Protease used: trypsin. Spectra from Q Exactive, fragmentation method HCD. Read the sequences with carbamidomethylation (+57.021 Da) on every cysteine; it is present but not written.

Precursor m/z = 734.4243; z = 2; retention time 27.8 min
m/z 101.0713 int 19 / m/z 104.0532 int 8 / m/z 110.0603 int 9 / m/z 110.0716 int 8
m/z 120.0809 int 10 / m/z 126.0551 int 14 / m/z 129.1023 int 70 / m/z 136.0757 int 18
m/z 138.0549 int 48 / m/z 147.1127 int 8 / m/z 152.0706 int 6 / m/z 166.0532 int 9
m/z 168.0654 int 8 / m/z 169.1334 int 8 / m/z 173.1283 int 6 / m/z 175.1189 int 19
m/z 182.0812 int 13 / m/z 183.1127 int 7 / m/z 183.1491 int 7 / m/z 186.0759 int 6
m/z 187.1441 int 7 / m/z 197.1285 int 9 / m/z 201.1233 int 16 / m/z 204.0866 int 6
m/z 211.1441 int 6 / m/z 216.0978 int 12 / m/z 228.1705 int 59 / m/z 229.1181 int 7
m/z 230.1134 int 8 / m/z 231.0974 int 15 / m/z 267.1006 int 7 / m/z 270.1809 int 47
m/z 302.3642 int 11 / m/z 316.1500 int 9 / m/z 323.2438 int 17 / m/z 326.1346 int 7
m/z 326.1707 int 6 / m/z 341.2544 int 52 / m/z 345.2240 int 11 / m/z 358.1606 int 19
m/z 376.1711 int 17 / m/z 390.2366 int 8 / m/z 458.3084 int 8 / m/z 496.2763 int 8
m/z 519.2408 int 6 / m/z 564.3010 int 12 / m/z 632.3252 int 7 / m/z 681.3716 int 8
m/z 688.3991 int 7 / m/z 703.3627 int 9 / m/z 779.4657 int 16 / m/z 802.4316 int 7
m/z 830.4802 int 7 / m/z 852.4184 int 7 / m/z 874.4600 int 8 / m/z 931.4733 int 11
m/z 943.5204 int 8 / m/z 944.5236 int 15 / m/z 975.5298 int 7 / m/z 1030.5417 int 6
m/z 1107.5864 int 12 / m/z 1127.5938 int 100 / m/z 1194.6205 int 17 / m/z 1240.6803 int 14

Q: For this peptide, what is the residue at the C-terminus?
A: The residue is lysine (K).

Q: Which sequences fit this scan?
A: VKIPVEVALQDEK, 99%

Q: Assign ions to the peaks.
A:
147.1127  y1 +K
519.2408  y4 +QDE
632.3252  y5 +L
703.3627  y6 +A
802.4316  y7 +V
931.4733  y8 +E
1030.5417  y9 +V
1127.5938  y10 +P
564.3010  y10++
1240.6803  y11 +I
228.1705  b2 +VK
341.2544  b3 +I
129.1023  y1-H2O
211.1441  b2-NH3
323.2438  b3-H2O
326.1707  internal PVE
496.2763  internal PVEVA
101.0713  imm(Q)

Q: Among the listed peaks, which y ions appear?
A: y1, y4, y5, y6, y7, y8, y9, y10 and y11.

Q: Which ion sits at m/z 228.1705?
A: That's b2 at m/z 228.1705, in other words the first 2 residues (VK), charge 1+.

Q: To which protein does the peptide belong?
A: Efflux RND transporter periplasmic adaptor subunit (C3928_12935, A0A2S6EWA6), residues 248 to 260; the same sequence is also encoded elsewhere (other genes: 5).